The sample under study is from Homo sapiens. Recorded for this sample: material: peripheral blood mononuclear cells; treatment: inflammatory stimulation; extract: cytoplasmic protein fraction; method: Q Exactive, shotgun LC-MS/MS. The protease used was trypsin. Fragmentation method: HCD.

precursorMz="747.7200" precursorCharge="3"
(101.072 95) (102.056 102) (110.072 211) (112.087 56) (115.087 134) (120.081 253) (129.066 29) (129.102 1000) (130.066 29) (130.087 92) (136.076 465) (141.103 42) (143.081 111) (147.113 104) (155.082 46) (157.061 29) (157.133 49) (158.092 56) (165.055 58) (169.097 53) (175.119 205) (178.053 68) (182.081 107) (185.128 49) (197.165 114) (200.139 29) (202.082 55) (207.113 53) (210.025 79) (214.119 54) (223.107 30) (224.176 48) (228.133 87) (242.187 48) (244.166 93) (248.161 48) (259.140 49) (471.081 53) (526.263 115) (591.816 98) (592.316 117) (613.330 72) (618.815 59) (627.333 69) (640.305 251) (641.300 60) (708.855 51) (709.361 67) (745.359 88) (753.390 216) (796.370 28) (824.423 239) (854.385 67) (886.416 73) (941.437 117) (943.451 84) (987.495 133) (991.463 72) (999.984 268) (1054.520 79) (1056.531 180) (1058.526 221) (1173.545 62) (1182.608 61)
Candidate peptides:
#1 KLNIARNEQDAYAINSYTR via the M+1 peak: 0.90
Calculated monoisotopic mass: 2239.1345 Da; Explained intensity: 49%; Organism: Homo sapiens; Measured neutral mass: 2240.138 Da (M+1 peak); Order not shown by the fragments: N3-I4, A5-Q9, S16-T18
Assignments: 175.119: y1 +R, 526.263: y4 +SYT, 640.305: y5 +N, 753.390: y6 +I, 824.423: y7 +A, 987.495: y8 +Y, 1058.526: y9 +A, 1173.545: y10 +D, 886.416: y15²⁺, 999.984: y17²⁺ +NI, 1056.531: y18²⁺ +L, 242.187: b2 +KL, 591.816: b10²⁺, 627.333: b11²⁺ +A, 158.092: y1-NH3, 259.140: y2-NH3, 991.463: y17-NH3²⁺, 224.176: b2-H2O, 618.815: b11-NH3²⁺, 157.133: internal-IA-CO, 185.128: internal-IA, 200.139: internal-LN-CO, 202.082: internal-NS, 228.133: internal-LN, 101.072: imm(Q), 102.056: imm(E), 112.087: imm(R-NH3), 136.076: imm(Y), 592.316: b10²⁺ isotope